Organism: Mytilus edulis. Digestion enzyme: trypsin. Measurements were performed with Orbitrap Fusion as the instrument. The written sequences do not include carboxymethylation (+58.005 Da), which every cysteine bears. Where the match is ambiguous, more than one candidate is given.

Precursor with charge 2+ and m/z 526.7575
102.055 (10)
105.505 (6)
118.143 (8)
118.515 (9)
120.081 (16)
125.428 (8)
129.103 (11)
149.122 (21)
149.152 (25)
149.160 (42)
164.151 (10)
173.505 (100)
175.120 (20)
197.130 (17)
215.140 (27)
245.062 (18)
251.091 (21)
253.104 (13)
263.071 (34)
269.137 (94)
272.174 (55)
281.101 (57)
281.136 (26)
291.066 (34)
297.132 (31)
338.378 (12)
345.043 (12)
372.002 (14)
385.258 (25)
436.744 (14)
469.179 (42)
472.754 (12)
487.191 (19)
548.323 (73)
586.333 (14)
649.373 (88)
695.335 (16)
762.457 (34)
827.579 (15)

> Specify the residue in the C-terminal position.
That is arginine (R).

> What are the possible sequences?
ECITYIPR (99%)

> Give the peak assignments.
175.12: y1; 272.17: y2; 385.26: y3; 548.32: y4; 649.37: y5; 762.46: y6; 291.07: b2; 487.19: b4-18; 102.06: a1; 263.07: a2

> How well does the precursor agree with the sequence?
The calculated m/z is 526.7577, so the error is -0.4 ppm.